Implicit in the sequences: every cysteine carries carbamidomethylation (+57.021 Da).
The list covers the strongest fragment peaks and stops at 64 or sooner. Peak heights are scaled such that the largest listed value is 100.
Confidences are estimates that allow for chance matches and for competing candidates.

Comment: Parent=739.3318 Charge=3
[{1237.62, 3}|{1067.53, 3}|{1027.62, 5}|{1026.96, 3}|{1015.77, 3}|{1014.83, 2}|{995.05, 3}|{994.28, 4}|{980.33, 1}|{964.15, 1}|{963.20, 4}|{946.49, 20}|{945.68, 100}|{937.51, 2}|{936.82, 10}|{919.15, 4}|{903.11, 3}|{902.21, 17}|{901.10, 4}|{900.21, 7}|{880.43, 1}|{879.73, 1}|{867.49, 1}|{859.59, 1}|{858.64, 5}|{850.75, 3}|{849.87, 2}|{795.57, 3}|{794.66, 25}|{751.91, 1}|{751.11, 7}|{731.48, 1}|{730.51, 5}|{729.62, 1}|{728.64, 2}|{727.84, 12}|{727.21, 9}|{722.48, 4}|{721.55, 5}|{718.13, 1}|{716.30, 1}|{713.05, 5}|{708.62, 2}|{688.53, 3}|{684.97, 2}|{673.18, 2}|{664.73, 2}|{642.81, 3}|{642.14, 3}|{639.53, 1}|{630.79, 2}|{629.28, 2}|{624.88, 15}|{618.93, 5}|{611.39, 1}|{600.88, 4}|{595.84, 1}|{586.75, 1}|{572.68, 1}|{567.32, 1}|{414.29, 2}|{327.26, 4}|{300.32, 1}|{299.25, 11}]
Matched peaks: a2 = 299.25, b2 = 327.26, y17-H2O³⁺ or b11²⁺ = 624.88, b5 = 629.28, y13²⁺ = 751.11, y14²⁺ = 794.66, y15²⁺ = 858.64, y16²⁺ = 902.21, y17-H2O²⁺ or y17-NH3²⁺ = 936.82, y17²⁺ = 945.68, y18²⁺ = 1026.96
Candidate sequences: {"YYSSQSGDEMTSLKDYVSR": 0.99}
Mods: none
Elemental formula: C94H142N24O36S
Calculated mass: 2214.9739 Da
Error: -0.2 ppm
Cleavages seen: 6 of 18
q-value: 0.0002
Measured neutral mass: 2214.974 Da
Order taken from the database: G7-R19

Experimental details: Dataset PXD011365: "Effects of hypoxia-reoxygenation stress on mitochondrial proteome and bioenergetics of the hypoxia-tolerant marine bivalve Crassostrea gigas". Sample species: Magallana gigas. The peptides result from digestion with trypsin. Fragments were measured at unit resolution, so match them within 0.5 m/z.